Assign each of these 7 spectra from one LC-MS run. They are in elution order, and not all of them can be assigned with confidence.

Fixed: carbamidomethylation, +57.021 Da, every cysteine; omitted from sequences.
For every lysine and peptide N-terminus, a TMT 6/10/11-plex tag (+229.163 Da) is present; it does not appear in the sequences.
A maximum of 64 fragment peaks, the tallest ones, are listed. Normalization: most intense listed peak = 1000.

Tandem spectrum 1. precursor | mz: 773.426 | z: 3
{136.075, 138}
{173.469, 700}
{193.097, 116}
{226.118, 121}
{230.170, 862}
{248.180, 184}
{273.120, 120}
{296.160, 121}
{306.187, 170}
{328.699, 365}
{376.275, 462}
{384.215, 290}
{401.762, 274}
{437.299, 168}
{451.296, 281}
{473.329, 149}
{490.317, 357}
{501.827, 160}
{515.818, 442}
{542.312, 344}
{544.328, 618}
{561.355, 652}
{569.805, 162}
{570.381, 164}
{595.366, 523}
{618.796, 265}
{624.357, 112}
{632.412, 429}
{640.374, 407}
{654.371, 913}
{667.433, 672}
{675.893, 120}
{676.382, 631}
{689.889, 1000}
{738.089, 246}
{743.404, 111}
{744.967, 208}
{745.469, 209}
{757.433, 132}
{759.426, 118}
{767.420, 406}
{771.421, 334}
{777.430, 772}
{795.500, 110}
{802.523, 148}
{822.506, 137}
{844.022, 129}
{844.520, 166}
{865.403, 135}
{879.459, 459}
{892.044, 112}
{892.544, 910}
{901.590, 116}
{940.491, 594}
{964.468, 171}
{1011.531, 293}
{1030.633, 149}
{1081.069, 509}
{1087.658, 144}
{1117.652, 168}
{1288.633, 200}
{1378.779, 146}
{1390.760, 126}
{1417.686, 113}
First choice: unassigned

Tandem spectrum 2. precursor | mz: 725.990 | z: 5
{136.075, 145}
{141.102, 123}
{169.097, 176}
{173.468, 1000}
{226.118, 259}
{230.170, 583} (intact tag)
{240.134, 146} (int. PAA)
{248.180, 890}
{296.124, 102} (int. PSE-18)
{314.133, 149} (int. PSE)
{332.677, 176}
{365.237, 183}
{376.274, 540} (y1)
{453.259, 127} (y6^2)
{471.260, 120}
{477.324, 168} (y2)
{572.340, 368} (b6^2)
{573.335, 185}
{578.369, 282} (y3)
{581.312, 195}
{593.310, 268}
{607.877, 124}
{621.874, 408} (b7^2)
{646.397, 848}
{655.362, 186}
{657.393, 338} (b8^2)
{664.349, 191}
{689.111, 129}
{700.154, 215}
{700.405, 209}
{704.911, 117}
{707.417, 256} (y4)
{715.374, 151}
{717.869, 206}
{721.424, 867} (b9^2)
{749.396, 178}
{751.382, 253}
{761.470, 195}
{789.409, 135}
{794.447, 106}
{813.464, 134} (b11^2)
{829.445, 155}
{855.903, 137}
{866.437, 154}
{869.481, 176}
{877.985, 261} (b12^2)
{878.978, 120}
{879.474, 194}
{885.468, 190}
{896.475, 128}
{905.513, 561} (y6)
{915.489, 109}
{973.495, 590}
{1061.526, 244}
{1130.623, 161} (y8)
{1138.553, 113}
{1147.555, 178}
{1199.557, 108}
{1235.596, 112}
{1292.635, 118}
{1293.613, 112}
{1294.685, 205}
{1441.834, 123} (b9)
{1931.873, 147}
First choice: AKVEEQVAQPSEPAATEEAAPQPTETTK selected as M+1
Probability: 0.90
Theoretical neutral mass: 3623.9139 Da

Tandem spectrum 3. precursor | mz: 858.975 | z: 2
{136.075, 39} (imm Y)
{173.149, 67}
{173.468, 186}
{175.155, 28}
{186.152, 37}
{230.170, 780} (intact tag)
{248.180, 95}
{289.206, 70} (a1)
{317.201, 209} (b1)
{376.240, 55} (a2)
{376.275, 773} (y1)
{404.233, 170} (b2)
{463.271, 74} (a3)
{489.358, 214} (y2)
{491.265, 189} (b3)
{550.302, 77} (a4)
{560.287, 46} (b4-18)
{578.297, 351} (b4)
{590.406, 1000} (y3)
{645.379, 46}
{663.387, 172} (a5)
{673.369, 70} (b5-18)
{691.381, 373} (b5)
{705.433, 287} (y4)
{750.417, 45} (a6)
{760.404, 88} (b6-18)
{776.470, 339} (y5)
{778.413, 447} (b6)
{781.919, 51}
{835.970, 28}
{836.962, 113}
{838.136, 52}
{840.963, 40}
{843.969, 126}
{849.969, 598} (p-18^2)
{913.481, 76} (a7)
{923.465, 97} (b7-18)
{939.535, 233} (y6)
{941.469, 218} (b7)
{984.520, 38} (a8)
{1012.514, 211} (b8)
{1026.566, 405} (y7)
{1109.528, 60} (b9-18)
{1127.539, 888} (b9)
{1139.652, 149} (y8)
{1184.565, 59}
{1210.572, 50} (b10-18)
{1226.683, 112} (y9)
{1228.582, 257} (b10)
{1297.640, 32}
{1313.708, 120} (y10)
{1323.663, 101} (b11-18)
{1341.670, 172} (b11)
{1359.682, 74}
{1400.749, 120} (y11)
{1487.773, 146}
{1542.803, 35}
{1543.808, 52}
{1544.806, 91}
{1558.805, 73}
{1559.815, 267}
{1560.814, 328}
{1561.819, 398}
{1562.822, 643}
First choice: SSSSLSYADTIK
Probability: 0.99
Theoretical neutral mass: 1715.9347 Da

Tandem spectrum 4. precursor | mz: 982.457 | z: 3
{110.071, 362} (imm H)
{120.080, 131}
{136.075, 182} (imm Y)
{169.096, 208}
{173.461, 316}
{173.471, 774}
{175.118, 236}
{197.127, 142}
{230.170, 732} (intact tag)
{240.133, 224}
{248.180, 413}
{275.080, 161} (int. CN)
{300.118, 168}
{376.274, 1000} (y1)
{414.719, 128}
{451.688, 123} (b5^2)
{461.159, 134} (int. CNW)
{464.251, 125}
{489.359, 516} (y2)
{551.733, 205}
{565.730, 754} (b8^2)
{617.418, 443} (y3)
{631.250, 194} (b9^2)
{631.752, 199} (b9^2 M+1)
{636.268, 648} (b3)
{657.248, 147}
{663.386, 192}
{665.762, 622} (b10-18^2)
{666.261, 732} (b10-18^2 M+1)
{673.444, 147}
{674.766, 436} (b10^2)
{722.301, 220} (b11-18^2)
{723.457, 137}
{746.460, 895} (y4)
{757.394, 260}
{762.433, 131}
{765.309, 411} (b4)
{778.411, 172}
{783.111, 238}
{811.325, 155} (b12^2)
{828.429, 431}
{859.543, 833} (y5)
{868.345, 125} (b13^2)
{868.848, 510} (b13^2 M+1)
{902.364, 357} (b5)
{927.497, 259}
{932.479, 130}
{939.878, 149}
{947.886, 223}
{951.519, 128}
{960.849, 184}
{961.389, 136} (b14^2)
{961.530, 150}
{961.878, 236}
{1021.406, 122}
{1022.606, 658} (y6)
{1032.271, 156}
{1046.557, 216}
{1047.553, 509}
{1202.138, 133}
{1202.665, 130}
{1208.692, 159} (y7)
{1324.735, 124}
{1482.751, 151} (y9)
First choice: CMDEHGGNMSICNWYLEQLK selected as M+2
Probability: 0.95
Theoretical neutral mass: 2942.3589 Da

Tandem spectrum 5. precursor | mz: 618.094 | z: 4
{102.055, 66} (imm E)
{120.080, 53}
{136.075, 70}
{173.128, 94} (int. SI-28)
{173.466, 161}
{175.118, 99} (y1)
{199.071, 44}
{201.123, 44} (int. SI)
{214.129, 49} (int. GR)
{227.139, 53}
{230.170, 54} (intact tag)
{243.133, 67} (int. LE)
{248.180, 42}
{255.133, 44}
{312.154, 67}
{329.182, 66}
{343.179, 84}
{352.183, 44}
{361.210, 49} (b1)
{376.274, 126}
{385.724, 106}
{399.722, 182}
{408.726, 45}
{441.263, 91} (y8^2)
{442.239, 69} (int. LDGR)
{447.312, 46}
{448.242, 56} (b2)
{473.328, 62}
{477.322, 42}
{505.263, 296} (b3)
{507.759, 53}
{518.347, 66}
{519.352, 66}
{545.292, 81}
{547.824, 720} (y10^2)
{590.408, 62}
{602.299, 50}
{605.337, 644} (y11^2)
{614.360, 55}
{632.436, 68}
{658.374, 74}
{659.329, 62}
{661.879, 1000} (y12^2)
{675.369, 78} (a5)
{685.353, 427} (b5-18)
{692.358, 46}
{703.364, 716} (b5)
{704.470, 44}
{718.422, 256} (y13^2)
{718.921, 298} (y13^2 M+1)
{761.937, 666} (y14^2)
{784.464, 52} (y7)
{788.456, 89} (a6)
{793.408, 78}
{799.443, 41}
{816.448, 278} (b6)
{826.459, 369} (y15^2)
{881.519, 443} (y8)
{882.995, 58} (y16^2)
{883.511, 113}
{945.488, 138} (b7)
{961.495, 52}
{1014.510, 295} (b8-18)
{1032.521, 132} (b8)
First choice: MSGPTLESILDGRPPVTVNVR selected as M+2
Probability: 0.99
Theoretical neutral mass: 2466.3467 Da

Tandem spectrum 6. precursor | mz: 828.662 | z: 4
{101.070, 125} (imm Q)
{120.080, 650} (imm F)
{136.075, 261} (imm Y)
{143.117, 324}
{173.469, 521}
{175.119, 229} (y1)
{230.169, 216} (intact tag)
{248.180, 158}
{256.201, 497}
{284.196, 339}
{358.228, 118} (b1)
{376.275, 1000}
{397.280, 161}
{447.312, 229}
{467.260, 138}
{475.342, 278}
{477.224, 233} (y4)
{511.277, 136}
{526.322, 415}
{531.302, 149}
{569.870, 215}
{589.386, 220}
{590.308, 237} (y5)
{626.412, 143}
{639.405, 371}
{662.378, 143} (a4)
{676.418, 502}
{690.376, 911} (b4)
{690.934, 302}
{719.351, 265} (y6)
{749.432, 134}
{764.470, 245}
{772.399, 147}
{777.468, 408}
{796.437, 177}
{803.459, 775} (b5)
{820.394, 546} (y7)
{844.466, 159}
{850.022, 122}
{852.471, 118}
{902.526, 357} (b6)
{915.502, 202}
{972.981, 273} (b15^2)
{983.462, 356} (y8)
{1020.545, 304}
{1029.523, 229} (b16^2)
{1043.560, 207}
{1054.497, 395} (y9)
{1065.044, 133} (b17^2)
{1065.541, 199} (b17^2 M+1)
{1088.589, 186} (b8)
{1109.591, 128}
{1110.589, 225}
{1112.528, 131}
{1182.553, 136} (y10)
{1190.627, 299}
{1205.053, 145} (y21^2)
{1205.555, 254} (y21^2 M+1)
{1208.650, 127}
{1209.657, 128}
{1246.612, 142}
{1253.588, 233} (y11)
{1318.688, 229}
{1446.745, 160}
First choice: QFGQLVGEFQGMQHQIAQAYTEICAAR selected as M+1
Probability: 0.99
Theoretical neutral mass: 3309.6226 Da

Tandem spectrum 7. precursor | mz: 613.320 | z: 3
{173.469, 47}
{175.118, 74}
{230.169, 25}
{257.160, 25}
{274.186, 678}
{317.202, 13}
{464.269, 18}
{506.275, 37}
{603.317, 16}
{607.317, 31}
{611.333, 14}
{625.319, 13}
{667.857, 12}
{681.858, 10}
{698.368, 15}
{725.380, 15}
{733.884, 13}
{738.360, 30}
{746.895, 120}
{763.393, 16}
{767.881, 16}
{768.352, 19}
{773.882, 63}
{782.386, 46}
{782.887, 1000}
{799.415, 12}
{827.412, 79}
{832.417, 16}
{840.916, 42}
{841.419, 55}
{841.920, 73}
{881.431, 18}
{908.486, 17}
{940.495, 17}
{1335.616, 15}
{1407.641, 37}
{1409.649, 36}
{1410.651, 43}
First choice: unassigned

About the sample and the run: Sample source (organism): Thermochaetoides thermophila. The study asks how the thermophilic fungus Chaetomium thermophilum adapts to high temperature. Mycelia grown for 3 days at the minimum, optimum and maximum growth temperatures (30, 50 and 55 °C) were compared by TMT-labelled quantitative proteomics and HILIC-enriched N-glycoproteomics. Recorded for this sample: strain: CGMCC 3.17990; material: mycelium; medium: CCM medium; time: 3 days growth; temperature: 30, 50 and 55 °C mixed in one TMT set; fraction: 3. Digestion: trypsin. Spectra from Q Exactive Plus, fragmentation method HCD.